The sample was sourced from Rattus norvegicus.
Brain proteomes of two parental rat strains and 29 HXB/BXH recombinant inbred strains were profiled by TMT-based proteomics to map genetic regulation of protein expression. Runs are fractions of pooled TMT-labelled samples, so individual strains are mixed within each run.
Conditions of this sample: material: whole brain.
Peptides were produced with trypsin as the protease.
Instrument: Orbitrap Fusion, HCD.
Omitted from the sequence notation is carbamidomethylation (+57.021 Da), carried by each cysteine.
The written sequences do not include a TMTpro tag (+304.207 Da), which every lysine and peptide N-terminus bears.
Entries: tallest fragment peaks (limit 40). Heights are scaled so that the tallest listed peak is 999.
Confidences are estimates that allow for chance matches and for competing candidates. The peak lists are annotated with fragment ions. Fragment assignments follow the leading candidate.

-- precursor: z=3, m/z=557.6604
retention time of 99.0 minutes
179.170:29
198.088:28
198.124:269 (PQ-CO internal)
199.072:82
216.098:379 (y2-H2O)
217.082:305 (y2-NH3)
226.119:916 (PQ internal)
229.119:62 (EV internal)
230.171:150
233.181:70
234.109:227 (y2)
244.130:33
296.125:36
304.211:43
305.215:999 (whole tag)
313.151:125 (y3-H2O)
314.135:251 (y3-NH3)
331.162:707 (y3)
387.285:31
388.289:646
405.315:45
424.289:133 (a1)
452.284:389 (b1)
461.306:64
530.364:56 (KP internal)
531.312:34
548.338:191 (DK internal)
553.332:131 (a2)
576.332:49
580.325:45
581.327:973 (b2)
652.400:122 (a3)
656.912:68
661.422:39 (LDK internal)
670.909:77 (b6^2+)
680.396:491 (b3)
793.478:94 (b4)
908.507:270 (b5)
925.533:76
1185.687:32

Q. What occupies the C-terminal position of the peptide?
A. The residue is serine (S).

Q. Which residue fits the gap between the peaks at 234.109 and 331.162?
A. The match is proline (P): gap 97.053, residue mass 97.053.

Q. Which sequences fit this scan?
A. FEVLDKPQS (0.99)